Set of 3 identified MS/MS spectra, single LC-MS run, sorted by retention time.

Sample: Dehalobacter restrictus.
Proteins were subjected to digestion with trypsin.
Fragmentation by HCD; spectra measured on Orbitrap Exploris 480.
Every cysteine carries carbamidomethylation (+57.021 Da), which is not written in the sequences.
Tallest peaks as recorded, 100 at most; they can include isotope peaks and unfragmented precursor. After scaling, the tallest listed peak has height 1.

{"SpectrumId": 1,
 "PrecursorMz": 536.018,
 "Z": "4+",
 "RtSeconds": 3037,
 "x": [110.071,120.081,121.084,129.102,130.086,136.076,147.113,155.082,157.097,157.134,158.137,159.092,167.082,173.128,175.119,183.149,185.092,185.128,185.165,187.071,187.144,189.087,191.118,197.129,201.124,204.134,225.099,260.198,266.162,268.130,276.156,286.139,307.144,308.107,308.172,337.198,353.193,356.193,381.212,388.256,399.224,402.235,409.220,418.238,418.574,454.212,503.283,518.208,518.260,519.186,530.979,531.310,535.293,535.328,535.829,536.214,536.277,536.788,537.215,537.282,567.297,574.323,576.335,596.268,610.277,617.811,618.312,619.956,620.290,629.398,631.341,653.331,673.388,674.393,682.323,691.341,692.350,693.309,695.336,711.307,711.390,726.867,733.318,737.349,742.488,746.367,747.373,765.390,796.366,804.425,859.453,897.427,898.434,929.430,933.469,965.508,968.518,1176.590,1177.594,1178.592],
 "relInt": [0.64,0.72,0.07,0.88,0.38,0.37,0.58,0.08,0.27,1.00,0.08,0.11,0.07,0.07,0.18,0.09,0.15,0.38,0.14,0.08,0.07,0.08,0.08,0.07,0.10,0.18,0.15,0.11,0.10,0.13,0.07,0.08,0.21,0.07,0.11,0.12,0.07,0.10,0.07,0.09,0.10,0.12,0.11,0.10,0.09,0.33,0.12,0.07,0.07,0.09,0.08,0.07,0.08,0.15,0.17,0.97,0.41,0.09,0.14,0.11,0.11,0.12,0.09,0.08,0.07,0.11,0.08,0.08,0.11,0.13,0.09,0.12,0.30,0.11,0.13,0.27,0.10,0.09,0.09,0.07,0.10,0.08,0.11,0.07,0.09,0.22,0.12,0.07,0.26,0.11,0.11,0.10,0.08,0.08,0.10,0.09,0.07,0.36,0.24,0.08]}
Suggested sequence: AIVGSNM[Oxidation]FAHESGIHADGALK
Estimated probability: 99%
Not ruled out: none
Protein match: Homocitrate synthase (nifV, A0A857DKU3)
Residues whose order the peaks leave open: G4-M7, H10-E11, S12-I14, G18-A19
Ions assigned: 147.113 = y1, 260.198 = y2, 388.256 = y4, 503.283 = y5, 574.323 = y6, 356.193 = y7^2, 968.518 = y10, 617.811 = y12^2, 653.331 = y13^2, 726.867 = y14^2, 929.430 = y18^2, 619.956 = y18^3, 518.260 = y20^4, 185.128 = b2, 129.102 = y1-H2O, 130.086 = y1-NH3, 897.427 = y18-CH4SO^2, 157.134 = a2, 110.071 = imm(H), 120.081 = imm(F), 121.084 = imm(F) M+1, 158.137 = a2 M+1, 618.312 = y12^2 M+1, 620.290 = y18^3 M+1
Likely also present: LGHMGNTTNDIFCK/3 at m/z 536.58, with 307.144 = y2, 308.172 = b3, 454.212 = y3, 567.297 = y4, 610.277 = b6, 682.323 = y5, 796.366 = y6

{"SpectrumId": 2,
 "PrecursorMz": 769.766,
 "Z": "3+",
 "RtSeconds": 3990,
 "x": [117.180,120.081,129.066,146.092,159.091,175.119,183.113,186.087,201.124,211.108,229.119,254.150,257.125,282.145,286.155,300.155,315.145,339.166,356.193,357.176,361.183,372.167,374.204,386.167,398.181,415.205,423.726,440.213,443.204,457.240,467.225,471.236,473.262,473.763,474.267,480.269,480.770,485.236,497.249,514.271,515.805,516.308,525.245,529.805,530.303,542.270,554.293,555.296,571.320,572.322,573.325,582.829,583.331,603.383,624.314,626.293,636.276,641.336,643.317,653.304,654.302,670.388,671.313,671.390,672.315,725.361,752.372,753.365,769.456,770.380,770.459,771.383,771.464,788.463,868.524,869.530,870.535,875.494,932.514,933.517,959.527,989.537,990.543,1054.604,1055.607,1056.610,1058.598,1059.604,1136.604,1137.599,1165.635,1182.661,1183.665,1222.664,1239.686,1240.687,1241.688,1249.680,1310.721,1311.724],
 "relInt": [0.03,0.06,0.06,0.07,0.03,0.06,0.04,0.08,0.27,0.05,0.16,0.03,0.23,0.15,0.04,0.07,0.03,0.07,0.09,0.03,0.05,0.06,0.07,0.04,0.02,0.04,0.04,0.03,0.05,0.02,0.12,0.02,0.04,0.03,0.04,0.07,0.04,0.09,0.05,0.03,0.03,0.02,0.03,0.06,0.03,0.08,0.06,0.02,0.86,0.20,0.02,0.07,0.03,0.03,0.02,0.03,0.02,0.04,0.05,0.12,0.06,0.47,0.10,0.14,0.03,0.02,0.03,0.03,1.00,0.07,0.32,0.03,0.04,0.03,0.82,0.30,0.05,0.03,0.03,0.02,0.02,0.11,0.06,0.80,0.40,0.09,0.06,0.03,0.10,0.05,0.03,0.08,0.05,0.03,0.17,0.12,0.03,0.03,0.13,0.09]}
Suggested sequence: LPGLIAHQEVIFGGSGQTLTIR
Estimated probability: 90%
Not ruled out: none
Protein match: 4-hydroxy-tetrahydrodipicolinate reductase (dapB, A0A857DHI2)
Residues whose order the peaks leave open: L1-E9, G16-Q17, T18-I21
Ions assigned: 175.119 = y1, 603.383 = y5, 788.463 = y7, 875.494 = y8, 932.514 = y9, 989.537 = y10, 1136.604 = y11, 1249.680 = y12, 959.527 = b9, 480.269 = b9^2, 1058.598 = b10, 529.805 = b10^2, 120.081 = imm(F), 480.770 = b9^2 M+1, 530.303 = b10^2 M+1, 933.517 = y9 M+1, 990.543 = y10 M+1, 1059.604 = b10 M+1, 1137.599 = y11 M+1
Likely also present: EVAGQWVVVPLGER/2 at m/z 769.92, with 229.119 = b2, 300.155 = b3, 357.176 = b4, 361.183 = y3, 474.267 = y4, 485.236 = b5, 571.320 = y5, 670.388 = y6, 671.313 = b6, 769.456 = y7, 770.380 = b7, 868.524 = y8, 1054.604 = y9, 1182.661 = y10, 1239.686 = y11, 1310.721 = y12

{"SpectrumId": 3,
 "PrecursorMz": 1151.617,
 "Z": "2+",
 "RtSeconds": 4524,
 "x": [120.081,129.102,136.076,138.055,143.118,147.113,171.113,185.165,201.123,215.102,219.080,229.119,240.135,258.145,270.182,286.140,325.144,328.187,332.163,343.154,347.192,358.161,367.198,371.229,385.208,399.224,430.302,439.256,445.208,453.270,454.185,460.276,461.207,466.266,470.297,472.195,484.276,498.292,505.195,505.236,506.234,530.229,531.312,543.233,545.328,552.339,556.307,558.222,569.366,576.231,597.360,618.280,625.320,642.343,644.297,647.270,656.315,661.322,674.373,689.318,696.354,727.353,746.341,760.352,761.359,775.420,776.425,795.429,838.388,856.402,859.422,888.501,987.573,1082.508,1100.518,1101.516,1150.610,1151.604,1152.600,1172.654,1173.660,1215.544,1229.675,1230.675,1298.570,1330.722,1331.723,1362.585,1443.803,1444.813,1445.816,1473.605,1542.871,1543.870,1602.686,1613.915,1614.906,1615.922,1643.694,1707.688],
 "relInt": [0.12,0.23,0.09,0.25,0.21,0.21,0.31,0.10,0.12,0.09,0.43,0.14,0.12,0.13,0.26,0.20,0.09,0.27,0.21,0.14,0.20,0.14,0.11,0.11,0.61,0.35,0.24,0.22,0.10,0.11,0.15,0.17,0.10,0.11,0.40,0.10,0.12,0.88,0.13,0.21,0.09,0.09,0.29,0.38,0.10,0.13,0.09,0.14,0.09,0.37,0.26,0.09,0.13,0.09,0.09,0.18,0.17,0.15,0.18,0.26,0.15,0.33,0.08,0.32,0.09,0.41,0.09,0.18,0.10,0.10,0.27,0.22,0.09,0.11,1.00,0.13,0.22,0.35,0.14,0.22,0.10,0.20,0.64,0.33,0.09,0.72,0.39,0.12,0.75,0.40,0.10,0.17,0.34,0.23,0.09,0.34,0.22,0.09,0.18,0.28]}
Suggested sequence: AM[Oxidation]LEDIAVLTGGQVITEDLGLK
Estimated probability: 99%
Not ruled out: none
Protein match: Chaperonin GroEL (groL, A0A857DKG4)
Residues whose order the peaks leave open: A1-M2, G12-Q13, L19-L21
Ions assigned: 147.113 = y1, 430.302 = y4, 545.328 = y5, 674.373 = y6, 775.420 = y7, 888.501 = y8, 987.573 = y9, 1172.654 = y11, 1229.675 = y12, 1330.722 = y13, 1443.803 = y14, 1542.871 = y15, 1613.915 = y16, 219.080 = b2, 332.163 = b3, 461.207 = b4, 576.231 = b5, 689.318 = b6, 760.352 = b7, 859.422 = b8, 129.102 = y1-H2O, 558.222 = b5-H2O, 625.320 = b6-CH4SO, 696.354 = b7-CH4SO, 795.429 = b8-CH4SO, 661.322 = a6, 286.140 = int DLG, 358.161 = int LED, 371.229 = int VLTG, 399.224 = int DIAV, 505.195 = int M[Oxidation]LED, 761.359 = b7 M+1, 776.425 = y7 M+1, 1173.660 = y11 M+1, 1230.675 = y12 M+1, 1331.723 = y13 M+1, 1444.813 = y14 M+1, 1445.816 = y14 M+2, 1543.870 = y15 M+1, 1614.906 = y16 M+1, 1615.922 = y16 M+2